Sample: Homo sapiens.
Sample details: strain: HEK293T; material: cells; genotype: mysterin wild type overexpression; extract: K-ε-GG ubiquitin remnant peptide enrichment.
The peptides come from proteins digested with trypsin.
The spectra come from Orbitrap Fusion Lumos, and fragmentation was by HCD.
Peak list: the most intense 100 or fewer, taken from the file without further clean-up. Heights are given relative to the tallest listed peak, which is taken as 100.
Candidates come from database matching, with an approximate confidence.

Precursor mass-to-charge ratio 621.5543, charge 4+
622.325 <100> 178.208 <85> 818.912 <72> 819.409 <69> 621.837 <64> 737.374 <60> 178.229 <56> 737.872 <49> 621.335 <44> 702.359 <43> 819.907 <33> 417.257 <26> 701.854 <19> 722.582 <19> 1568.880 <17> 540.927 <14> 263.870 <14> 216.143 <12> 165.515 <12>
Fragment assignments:
| m/z | ion |
|---|---|
| 417.26 | y2 +K(gg)R |
| 701.85 | y10 2+ |
| 737.37 | y11 2+ +A |
| 818.91 | y12 2+ +Y |
| 737.87 | y11 2+ isotope |
| 819.41 | y12 2+ isotope |
| 819.91 | y12 2+ 2nd isotope |
Assignment: YEAPWTVYAMNWSVRPDK(gg)R [60%]
Neutral mass: 2482.188 Da